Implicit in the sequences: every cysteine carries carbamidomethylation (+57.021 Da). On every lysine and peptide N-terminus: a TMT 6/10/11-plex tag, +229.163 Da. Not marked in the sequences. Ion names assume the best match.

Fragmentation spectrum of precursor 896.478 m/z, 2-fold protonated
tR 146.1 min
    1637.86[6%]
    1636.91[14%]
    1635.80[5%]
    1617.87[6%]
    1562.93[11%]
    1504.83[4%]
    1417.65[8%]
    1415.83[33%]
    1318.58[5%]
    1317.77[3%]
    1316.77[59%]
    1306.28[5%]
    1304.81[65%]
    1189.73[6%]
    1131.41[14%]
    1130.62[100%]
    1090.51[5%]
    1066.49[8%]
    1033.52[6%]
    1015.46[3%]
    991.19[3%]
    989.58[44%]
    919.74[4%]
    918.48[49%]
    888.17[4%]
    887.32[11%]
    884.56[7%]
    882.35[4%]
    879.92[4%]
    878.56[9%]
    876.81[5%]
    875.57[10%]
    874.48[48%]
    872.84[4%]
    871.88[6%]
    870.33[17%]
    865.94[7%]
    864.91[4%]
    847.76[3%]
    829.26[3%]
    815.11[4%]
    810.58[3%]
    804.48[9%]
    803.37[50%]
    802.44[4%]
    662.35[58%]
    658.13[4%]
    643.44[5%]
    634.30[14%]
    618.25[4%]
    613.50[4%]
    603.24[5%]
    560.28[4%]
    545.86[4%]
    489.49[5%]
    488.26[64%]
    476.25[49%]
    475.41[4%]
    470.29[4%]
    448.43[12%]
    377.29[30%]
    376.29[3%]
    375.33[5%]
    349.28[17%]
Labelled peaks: 349.28: a1 | 375.33: y3 | 377.29: b1 | 448.43: a2 | 470.29: y4-H2O | 476.25: b2 | 488.26: y4 | 603.24: y5 | 634.30: a3 | 662.35: b3 | 803.37: y7 | 804.48: y7 13C | 874.48: b5 | 875.57: b5 13C | 887.32: p-H2O++ | 918.48: y8 | 989.58: b6 | 1015.46: y9-H2O | 1033.52: y9 | 1090.51: b7 | 1130.62: y10 | 1189.73: b8 | 1304.81: b9 | 1316.77: y11 | 1317.77: y11 13C | 1415.83: y12 | 1417.65: b10 | 1504.83: b11 | 1617.87: b12
Proposed peptide: FVWPDDTVDLSLR
Chance of being right: 99%
PTMs: only the fixed ones
Bonds covered: 12 of 12
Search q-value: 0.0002
Protein match: Glucosamine-6-phosphate deaminase (PAPYR_5649, A0ABQ8UHG3)
Residues: 167-179
Organism: Paratrimastix pyriformis
Precursor neutral mass: 1790.941 Da
Order taken from the database: none

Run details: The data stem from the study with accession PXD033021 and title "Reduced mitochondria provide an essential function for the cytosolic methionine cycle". The analysed material came from Paratrimastix pyriformis. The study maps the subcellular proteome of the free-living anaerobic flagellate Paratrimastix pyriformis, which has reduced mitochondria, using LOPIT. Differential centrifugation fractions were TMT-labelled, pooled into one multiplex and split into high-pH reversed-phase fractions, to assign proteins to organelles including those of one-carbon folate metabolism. Recorded for this sample: material: cells; tmt channels: differential centrifugation subcellular fractions (LOPIT). The digest was prepared with trypsin. Fragmentation was carried out by CID, with Orbitrap Fusion as the instrument. Fragment tolerance: 0.5 m/z.